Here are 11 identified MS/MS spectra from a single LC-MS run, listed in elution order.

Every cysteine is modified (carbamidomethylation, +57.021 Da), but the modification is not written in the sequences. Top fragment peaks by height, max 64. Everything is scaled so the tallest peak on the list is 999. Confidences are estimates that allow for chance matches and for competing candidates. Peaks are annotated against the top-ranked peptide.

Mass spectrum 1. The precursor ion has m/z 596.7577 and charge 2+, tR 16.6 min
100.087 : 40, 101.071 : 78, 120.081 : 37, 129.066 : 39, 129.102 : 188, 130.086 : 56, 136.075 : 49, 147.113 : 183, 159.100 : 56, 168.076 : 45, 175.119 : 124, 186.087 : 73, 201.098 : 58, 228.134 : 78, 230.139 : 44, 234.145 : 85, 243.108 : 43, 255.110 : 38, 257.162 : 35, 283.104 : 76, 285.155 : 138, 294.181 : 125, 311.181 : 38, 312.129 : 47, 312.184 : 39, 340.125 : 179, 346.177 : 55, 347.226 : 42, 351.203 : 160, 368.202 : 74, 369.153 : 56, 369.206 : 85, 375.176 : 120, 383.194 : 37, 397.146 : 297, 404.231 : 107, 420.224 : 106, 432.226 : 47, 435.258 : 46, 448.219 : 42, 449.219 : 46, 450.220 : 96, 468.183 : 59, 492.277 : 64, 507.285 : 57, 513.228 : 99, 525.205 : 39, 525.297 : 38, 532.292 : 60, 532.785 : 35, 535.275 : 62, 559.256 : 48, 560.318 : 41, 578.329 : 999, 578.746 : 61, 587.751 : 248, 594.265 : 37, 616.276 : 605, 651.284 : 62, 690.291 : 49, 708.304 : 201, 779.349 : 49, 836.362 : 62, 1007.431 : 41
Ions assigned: y1 (175.119), y5 (594.265), y6 (651.284), y7 (708.304), y8 (779.349), y9 (836.362), y12 (1007.431), b2 (186.087), b3 (243.108), y2-H2O (375.176), y7-H2O (690.291), b2-H2O (168.076), b4-NH3 (283.104), b5-NH3 (340.125), b6-NH3 (397.146), b7-NH3 (468.183), b8-NH3 (525.205), a1 (101.071), precursor-H2O++ (587.751)
Assignment: QGGGGGAGGGSGW[+31.9898]R [probable]
Calculated monoisotopic mass: 1191.5017 Da

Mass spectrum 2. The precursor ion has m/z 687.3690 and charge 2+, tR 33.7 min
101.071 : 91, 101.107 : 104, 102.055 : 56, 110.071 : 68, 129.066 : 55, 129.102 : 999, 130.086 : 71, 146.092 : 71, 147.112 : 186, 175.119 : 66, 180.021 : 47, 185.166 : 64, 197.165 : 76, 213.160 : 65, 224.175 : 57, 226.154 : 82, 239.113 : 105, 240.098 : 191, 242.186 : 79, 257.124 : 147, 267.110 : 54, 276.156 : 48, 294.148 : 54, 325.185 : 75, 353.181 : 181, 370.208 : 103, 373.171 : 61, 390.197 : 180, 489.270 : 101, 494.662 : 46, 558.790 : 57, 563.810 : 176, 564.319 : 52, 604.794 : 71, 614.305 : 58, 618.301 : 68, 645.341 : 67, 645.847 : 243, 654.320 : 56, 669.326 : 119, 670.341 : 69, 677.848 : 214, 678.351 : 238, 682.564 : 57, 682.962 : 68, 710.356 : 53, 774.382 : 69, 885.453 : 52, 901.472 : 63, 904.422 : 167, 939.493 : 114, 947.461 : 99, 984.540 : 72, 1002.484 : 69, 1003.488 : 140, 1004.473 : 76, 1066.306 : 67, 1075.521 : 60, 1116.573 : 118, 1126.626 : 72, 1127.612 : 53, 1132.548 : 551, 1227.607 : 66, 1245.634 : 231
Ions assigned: y1 (147.112), y2 (276.156), y3 (390.197), y4 (489.270), y5 (618.301), y8 (947.461), y10 (1075.521), y11 (1132.548), y12 (1245.634), b2 (242.186), b9 (885.453), b10 (984.540), b12 (1227.607), b12++ (614.305), y1-H2O (129.102), y1-NH3 (130.086), y3-NH3 (373.171), b2-H2O (224.175), b8-NH3++ (370.208), a1 (101.107), precursor-H2O++ (678.351), Imm-E (102.055)
Assignment: KIGGASEIEVNEK [secure]
Calculated monoisotopic mass: 1372.7198 Da | Specificity: one end was not made by the enzyme

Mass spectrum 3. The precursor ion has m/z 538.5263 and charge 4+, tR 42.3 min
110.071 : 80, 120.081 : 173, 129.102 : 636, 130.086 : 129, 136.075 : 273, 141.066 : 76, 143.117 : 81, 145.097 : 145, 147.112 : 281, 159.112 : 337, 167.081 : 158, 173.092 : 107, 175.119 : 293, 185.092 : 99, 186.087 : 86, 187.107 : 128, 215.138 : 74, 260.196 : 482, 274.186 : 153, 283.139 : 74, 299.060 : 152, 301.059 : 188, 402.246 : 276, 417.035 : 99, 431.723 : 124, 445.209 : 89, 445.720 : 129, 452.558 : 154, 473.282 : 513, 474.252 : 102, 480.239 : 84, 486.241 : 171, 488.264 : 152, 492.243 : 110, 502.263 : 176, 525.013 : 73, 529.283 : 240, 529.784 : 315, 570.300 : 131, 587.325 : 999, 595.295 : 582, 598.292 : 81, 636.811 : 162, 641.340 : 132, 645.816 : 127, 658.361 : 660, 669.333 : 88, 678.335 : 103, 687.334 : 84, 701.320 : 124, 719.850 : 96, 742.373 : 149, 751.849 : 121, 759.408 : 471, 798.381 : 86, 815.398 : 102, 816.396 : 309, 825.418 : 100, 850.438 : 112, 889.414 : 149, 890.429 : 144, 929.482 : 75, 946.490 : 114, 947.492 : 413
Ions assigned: y1 (175.119), y2 (274.186), y3 (402.246), y4 (473.282), y5 (587.325), y6 (658.361), y7 (759.408), b8 (890.429), b8++ (445.720), b9++ (502.263), b11++ (595.295), b12++ (645.816), y5-NH3 (570.300), y6-NH3 (641.340), b3-H2O (283.139), b12-H2O++ (636.811), b13-H2O++ (687.334), internal TA-CO (145.097), internal TA (173.092), internal AN (186.087), Imm-Y (136.075)
Assignment: DGKKPNSYIADTTTANAQVR via the M+1 peak [secure]
Calculated monoisotopic mass: 2149.0764 Da | Organism: Marchantia polymorpha

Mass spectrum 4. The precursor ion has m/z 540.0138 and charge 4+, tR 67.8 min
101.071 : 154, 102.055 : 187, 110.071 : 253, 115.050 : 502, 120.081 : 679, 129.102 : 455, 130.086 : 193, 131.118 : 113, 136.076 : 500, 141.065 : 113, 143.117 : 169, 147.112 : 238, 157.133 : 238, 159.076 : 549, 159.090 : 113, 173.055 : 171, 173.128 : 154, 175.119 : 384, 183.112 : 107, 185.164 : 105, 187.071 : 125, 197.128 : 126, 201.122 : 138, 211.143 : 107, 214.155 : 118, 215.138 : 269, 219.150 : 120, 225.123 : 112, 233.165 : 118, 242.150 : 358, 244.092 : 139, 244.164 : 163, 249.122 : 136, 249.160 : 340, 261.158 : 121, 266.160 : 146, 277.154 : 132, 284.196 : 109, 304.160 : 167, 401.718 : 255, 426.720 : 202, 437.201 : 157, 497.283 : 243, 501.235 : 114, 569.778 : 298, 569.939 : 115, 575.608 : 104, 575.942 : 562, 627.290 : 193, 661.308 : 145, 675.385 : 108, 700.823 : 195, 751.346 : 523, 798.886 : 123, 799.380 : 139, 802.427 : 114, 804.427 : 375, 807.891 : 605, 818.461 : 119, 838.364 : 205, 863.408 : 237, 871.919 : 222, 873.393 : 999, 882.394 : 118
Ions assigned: y1 (175.119), y2 (304.160), y5 (661.308), y7 (873.393), y7++ (437.201), y9++ (569.778), y10++ (627.290), y11++ (700.823), y12++ (751.346), y12+++ (501.235), y13++ (807.891), y14++ (871.919), b2 (115.050), y13-H2O++ (798.886), y13-NH3++ (799.380), y14-NH3++ (863.408), internal GN[+0.9840]A (244.092), Imm-Q (101.071), Imm-E (102.055), Imm-H (110.071), Imm-F (120.081)
Assignment: GGN[+0.9840]AIQLTFDHKPDVEEER via the M+1 peak [probable] / GGNAIQLTFDHKPDVEEER via the M+2 peak [outside chance]
Either deamidation, or the instrument picked a heavier isotope.
Calculated monoisotopic mass: 2155.0182 Da

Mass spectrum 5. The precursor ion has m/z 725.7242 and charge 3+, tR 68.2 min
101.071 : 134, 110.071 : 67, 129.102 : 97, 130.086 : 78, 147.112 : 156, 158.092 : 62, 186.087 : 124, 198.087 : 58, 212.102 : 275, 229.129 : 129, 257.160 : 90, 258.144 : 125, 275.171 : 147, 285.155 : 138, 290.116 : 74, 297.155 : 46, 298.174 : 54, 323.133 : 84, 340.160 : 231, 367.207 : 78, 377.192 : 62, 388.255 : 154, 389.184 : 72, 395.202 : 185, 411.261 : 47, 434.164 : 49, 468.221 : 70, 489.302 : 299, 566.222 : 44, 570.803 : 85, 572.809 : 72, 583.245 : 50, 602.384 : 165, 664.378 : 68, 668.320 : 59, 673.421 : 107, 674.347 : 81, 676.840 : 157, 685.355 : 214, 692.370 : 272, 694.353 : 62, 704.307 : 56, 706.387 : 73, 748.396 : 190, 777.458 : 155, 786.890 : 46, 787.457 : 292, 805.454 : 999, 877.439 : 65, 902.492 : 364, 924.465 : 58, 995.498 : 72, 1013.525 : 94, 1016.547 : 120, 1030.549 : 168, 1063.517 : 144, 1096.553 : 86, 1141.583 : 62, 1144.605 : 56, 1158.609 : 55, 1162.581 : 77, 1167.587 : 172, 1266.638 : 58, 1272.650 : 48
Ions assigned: y1 (147.112), y2 (275.171), y3 (388.255), y4 (489.302), y5 (602.384), y6 (673.421), y7 (787.457), y9 (1030.549), y10 (1158.609), y12++ (685.355), b3 (258.144), b4 (395.202), b7 (692.370), b8 (805.454), b10 (1016.547), b11 (1144.605), b11++ (572.809), b13++ (694.353), b15++ (786.890), y1-H2O (129.102), y1-NH3 (130.086), y2-H2O (257.160), y9-NH3 (1013.525), y10-NH3 (1141.583), y10-H2O++ (570.803), y12-NH3++ (676.840), b4-H2O (377.192), a4 (367.207), a7 (664.378), a8 (777.458), internal NA-CO (158.092), internal NA (186.087), internal PN (212.102), internal PSL (298.174), internal PNQ (340.160), internal PSLL (411.261), internal PNQQ (468.221), internal PNQQD (583.245), Imm-Q (101.071), Imm-H (110.071)
Assignment: VASHPSLLPNQQDNALTLQK via the M+1 peak [secure]
Calculated monoisotopic mass: 2173.1491 Da

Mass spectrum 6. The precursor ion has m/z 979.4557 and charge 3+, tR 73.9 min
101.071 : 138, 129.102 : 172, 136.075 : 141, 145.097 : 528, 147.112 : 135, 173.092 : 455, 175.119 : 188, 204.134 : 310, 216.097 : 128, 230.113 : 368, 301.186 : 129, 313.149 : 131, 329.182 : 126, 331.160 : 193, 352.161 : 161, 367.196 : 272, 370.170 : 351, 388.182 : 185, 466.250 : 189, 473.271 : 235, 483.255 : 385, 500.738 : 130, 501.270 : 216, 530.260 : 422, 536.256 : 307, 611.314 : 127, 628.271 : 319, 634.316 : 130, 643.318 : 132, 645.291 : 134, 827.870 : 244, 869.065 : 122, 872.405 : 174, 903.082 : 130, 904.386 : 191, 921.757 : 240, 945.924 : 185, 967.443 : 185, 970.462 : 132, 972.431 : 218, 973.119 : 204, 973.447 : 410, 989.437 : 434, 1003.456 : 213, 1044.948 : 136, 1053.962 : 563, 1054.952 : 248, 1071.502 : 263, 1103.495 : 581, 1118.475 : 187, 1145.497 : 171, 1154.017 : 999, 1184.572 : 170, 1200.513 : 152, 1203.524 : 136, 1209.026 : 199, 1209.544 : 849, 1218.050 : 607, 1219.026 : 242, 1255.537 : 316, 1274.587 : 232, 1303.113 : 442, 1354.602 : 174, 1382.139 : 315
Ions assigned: y1 (147.112), y2 (204.134), y3 (367.196), y4 (530.260), y5 (645.291), y7 (904.386), y8 (1003.456), y9 (1118.475), y10 (1255.537), y10++ (628.271), y11 (1354.602), y16++ (945.924), y17++ (989.437), y18++ (1053.962), y19++ (1103.495), y20++ (1154.017), y21++ (1218.050), y22++ (1274.587), y23++ (1303.113), y25++ (1382.139), y25+++ (921.757), b2 (173.092), b3 (230.113), b4 (331.160), b5 (388.182), b6 (501.270), y1-H2O (129.102), y18-H2O++ (1044.948), y20-NH3++ (1145.497), y21-NH3++ (1209.544), b4-H2O (313.149), b5-H2O (370.170), b6-H2O (483.255), b7-H2O (611.314), b21-H2O++ (1071.502), a2 (145.097), a6 (473.271), precursor-H2O+++ (973.119), precursor-NH3+++ (973.447), internal GTG (216.097), internal QTV (329.182), internal VHD (352.161), Imm-Q (101.071), Imm-Y (136.075)
Assignment: TAGTGIQTVESGHQDVVHDVQMDYYGK via the M+1 peak [secure]
Calculated monoisotopic mass: 2934.3454 Da

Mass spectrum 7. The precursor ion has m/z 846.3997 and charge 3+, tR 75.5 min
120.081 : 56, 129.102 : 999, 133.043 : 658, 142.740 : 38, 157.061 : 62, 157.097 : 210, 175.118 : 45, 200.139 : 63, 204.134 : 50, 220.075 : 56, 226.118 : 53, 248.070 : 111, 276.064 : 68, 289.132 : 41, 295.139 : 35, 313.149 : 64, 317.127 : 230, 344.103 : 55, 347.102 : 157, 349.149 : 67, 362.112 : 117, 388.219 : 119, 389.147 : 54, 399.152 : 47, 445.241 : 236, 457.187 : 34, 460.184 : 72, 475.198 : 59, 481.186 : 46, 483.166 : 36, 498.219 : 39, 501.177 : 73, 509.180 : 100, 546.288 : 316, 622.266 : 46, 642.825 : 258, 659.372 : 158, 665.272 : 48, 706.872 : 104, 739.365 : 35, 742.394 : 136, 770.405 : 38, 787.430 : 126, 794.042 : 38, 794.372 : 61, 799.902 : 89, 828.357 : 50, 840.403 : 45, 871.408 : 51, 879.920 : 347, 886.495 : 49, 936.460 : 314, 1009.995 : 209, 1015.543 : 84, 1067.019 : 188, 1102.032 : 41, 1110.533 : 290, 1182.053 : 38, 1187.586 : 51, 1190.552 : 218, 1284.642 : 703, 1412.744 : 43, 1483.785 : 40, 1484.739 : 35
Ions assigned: y2 (204.134), y4 (388.219), y5 (445.241), y6 (546.288), y7 (659.372), y8 (787.430), y9 (886.495), y10 (1015.543), y12 (1187.586), y13 (1284.642), y13++ (642.825), y14 (1412.744), y14++ (706.872), y15 (1483.785), y15++ (742.394), y16++ (799.902), y17++ (879.920), y18++ (936.460), y19++ (1009.995), y20++ (1067.019), y21++ (1110.533), y22++ (1190.552), b2 (157.097), b3 (317.127), b6 (665.272), y8-NH3 (770.405), y17-NH3++ (871.408), b5-NH3 (501.177), a2 (129.102), a3 (289.132), internal AK (200.139), internal CS-CO (220.075), internal CS (248.070), internal CD (276.064), internal CSN-H2O (344.103), internal CDA (347.102), internal SNF (349.149), internal CSN (362.112), internal LCD (389.147), internal PGDE (399.152), internal LCDA (460.184), internal CDAK (475.198), internal PGDEV (498.219), internal CSNF (509.180), Imm-F (120.081), Imm-C(cam) (133.043)
Assignment: GVCSNFLCDAKPGDEVQITGPSGK via the M+1 peak [secure]
Calculated monoisotopic mass: 2535.1734 Da

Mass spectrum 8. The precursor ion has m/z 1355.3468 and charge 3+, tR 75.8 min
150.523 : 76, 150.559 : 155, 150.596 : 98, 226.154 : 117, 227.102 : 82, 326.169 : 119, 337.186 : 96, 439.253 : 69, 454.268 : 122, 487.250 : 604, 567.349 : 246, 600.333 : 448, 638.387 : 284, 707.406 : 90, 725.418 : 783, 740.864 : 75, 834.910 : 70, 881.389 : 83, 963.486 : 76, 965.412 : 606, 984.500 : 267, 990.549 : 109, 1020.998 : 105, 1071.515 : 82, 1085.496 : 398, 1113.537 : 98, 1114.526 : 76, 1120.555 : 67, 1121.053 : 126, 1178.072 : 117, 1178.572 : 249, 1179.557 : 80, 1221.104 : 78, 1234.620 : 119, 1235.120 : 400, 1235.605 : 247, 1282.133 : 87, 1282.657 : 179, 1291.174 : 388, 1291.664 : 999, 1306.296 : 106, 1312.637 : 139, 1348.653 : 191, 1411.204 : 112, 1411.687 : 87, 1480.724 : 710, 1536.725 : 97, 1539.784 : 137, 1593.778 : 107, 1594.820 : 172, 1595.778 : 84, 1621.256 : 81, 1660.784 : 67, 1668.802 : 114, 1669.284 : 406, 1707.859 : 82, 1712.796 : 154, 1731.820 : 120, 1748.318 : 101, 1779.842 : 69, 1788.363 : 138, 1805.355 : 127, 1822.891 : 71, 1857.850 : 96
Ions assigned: y4 (487.250), y5 (600.333), y9 (984.500), y10 (1113.537), y12 (1312.637), y14 (1480.724), y14++ (740.864), y28++ (1536.725), y31++ (1669.284), y32++ (1712.796), y33++ (1748.318), b2 (226.154), b4 (454.268), b5 (567.349), b6 (638.387), b7 (725.418), b10 (990.549), b16 (1668.802), b16++ (834.910), b18++ (963.486), b19++ (1020.998), b20++ (1071.515), b21++ (1121.053), b22++ (1178.572), b23++ (1235.120), b24++ (1291.664), b27++ (1411.204), b29++ (1539.784), b33++ (1731.820), b34++ (1788.363), y31-NH3++ (1660.784), b3-H2O (337.186), b7-H2O (707.406), b17-H2O (1779.842), b24-H2O++ (1282.657), precursor-H2O+++ (1348.653), internal PE (227.102), internal PEV (326.169), internal PEVI (439.253)
Assignment: KPEVIASPPAPAEQ[+0.9840]HDEKDTVDILPAAQEPTADLPQDK via the M+2 peak [probable]
Calculated monoisotopic mass: 4061.0117 Da | Organism: Marchantia polymorpha

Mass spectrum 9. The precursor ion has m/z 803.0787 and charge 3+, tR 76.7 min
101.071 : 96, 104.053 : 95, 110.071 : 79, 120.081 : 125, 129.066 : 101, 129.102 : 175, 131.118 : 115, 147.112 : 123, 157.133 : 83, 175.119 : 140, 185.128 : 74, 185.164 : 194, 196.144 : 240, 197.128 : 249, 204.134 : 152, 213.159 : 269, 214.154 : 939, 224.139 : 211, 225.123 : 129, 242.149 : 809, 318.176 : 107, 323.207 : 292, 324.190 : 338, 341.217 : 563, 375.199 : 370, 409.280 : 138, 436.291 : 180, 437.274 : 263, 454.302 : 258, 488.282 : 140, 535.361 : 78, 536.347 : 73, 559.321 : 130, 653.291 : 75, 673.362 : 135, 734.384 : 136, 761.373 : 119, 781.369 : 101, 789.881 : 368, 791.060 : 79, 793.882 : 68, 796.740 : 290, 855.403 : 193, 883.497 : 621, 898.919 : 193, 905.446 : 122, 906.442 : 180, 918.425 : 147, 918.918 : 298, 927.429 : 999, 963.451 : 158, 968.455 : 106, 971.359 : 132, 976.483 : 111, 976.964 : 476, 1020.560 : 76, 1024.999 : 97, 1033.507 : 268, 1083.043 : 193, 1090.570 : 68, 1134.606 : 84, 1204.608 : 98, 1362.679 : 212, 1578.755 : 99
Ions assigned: y1 (147.112), y2 (204.134), y3 (318.176), y4 (375.199), y5 (488.282), y6 (559.321), y7 (673.362), y9 (883.497), y10 (1020.560), y11 (1134.606), y15++ (761.373), y16 (1578.755), y16++ (789.881), y17++ (855.403), y18++ (898.919), y19++ (927.429), y20++ (976.964), y21++ (1033.507), y22++ (1083.043), b2 (242.149), b3 (341.217), b4 (454.302), y1-H2O (129.102), y16-NH3++ (781.369), y19-H2O++ (918.425), y19-NH3++ (918.918), y20-NH3++ (968.455), y21-NH3++ (1024.999), b2-H2O (224.139), b2-NH3 (225.123), b3-H2O (323.207), b3-NH3 (324.190), b4-H2O (436.291), b4-NH3 (437.274), b5-H2O (535.361), b5-NH3 (536.347), a1 (101.071), a2 (214.154), precursor-H2O+++ (796.740), internal AL-CO (157.133), internal AL (185.128), internal IV-CO (185.164), internal IV (213.159), Imm-M (104.053), Imm-H (110.071)
Assignment: QIVLVGSMGGTNDNHPLNALGNGK via the M+1 peak [secure]
Calculated monoisotopic mass: 2405.2121 Da | Organism: Marchantia polymorpha

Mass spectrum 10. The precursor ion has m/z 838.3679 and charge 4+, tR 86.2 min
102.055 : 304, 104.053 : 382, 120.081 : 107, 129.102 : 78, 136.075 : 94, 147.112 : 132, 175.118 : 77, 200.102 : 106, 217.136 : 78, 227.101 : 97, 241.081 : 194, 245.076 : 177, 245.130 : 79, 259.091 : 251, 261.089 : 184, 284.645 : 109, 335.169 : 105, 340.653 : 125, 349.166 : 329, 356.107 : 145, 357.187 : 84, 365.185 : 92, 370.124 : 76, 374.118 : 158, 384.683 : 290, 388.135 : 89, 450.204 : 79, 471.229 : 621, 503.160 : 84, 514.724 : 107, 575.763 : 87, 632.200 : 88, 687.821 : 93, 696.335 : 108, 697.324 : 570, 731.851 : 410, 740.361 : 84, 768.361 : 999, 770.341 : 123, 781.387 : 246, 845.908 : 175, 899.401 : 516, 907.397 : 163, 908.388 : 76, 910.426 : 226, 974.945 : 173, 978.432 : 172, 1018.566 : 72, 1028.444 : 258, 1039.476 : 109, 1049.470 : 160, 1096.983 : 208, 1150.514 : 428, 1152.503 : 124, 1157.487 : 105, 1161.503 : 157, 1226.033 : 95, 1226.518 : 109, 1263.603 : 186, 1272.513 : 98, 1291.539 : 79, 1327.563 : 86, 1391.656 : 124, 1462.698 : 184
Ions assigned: y1 (147.112), y3 (365.185), y6 (770.341), y7 (907.397), y8 (978.432), y9 (1049.470), y10 (1150.514), y10++ (575.763), y11 (1263.603), y12 (1391.656), y12++ (696.335), y13 (1462.698), y13++ (731.851), y14++ (781.387), y15++ (845.908), y16++ (910.426), y17++ (974.945), y18++ (1039.476), y19++ (1096.983), y20++ (1161.503), y21++ (1226.033), y22++ (1291.539), b3 (357.187), b4 (471.229), b5++ (284.645), b6 (697.324), b6++ (349.166), b7 (768.361), b7++ (384.683), b8 (899.401), b8++ (450.204), b9 (1028.444), b9++ (514.724), b10 (1157.487), b11 (1272.513), y1-H2O (129.102), y12-NH3++ (687.821), y20-H2O++ (1152.503), b6-NH3++ (340.653), internal AQ (200.102), internal PE (227.101), internal EE-H2O (241.081), internal ED (245.076), internal EE (259.091), internal ME (261.089), internal EED-H2O (356.107), internal EEE-H2O (370.124), internal EED (374.118), internal EEE (388.135), internal EEDE (503.160), Imm-E (102.055), Imm-M (104.053), Imm-F (120.081)
Assignment: RAENPEAMEEDEEEEVAQITAAHFEESMK via the M+1 peak [secure]
Calculated monoisotopic mass: 3348.4398 Da | Organism: Marchantia polymorpha

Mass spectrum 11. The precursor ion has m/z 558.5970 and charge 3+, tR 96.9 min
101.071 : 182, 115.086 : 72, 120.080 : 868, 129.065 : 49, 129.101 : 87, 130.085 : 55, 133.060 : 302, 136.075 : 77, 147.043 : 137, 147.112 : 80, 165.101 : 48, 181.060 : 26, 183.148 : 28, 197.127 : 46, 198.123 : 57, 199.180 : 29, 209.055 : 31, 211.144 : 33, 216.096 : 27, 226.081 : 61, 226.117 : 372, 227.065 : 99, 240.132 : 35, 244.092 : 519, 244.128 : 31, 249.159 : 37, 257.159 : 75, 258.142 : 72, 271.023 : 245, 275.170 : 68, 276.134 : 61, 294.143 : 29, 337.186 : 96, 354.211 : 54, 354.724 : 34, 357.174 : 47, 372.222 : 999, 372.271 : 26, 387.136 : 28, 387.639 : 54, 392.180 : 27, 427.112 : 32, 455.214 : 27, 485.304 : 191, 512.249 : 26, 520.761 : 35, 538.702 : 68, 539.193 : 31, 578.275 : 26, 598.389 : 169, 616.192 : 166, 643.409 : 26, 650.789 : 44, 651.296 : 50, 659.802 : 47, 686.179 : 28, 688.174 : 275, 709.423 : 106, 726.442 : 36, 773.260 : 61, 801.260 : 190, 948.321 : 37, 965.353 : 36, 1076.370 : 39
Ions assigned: y1 (147.112), y2 (275.170), y3 (372.222), y4 (485.304), y5 (598.389), y6 (726.442), b2 (244.092), b3 (357.174), b5 (688.174), b6 (801.260), b7 (948.321), y1-H2O (129.101), y1-NH3 (130.085), y2-H2O (257.159), y2-NH3 (258.142), y3-H2O (354.211), y6-NH3 (709.423), y10-NH3++ (650.789), b2-H2O (226.081), b2-NH3 (227.065), a2 (216.096), a6 (773.260), internal LP-CO (183.148), internal PQ-CO (198.123), internal LP (211.144), internal PQ (226.117), internal FQ (276.134), Imm-Q (101.071), Imm-F (120.080), Imm-Y (136.075), y10-NH3++ M+1 (651.296)
Assignment: DQIYDIFQLLPQK plus an iron(III) ion in place of three protons (+52.911 Da), site not determined [probable]
Organism: Marchantia polymorpha

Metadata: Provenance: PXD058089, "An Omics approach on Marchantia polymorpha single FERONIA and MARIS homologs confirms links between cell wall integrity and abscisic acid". Species of origin: Marchantia polymorpha. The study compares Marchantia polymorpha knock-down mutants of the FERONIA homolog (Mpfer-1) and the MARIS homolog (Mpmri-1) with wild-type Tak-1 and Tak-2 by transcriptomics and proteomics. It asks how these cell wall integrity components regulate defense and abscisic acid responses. Proteolytic enzyme: trypsin. Instrument: Q Exactive Plus (fragmentation by HCD).